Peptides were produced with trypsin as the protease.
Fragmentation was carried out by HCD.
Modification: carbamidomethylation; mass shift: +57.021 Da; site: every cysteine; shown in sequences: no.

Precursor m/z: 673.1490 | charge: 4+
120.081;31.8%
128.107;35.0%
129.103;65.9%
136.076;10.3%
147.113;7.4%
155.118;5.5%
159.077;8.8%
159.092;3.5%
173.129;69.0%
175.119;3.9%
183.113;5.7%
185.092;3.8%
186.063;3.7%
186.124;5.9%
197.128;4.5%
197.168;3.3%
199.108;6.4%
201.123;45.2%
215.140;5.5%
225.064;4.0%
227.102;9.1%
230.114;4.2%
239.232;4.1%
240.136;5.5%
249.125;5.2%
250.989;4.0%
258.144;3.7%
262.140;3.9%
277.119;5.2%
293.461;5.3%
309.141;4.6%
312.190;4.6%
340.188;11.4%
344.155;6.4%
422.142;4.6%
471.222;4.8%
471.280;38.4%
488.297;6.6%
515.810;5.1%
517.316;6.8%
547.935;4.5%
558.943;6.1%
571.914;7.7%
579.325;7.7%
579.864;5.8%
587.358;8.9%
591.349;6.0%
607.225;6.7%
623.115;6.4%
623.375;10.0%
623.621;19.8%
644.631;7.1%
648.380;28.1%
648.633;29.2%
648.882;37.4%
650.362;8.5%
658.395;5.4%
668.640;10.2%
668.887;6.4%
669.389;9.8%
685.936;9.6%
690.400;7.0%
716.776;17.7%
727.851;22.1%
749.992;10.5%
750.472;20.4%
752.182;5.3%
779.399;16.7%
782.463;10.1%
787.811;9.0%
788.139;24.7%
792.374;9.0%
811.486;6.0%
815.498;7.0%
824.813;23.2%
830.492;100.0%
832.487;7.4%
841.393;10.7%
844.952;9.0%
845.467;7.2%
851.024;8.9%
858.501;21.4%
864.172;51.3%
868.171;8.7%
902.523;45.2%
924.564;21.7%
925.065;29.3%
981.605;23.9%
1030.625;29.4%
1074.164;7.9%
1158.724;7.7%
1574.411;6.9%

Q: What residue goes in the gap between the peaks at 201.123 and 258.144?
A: Observed difference: 57.021. Matching residue: glycine (G). Residue mass: 57.021.

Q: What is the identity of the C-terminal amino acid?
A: Lysine, K.

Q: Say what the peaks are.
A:
* 120.08 = immonium F
* 129.10 = y(1)-H2O
* 147.11 = y(1)
* 159.08 = TG internal
* 173.13 = a(2)
* 183.11 = b(2)-H2O
* 186.12 = GK internal
* 201.12 = b(2)
* 230.11 = TGA internal
* 240.14 = b(3)-H2O
* 258.14 = b(3)
* 344.16 = TGAN internal
* 488.30 = y(4)
* 515.81 = y(9)(2+)
* 579.86 = y(10)(2+)
* 587.36 = y(5)
* 648.38 = y(24)(4+)
* 648.63 = y(24)(4+) 13C
* 648.88 = y(24)(4+) 13C2
* 668.64 = p-H2O(4+)
* 668.89 = p-NH3(4+)
* 685.94 = y(12)(2+)
* 749.99 = y(13)(2+)
* 787.81 = y(21)(3+)
* 788.14 = y(21)(3+) 13C
* 811.49 = y(22)(3+)
* 815.50 = y(14)(2+)
* 824.81 = b(23)(3+)
* 830.49 = b(16)(2+)
* 851.02 = y(15)(2+)
* 864.17 = y(24)(3+)
* 902.52 = y(8)
* 924.56 = y(16)(2+)
* 925.07 = y(16)(2+) 13C
* 1030.63 = y(9)
* 1158.72 = y(10)

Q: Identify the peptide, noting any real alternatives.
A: VTGANTGKIFAMKVLKKAMIVRNAK, near certain, 99%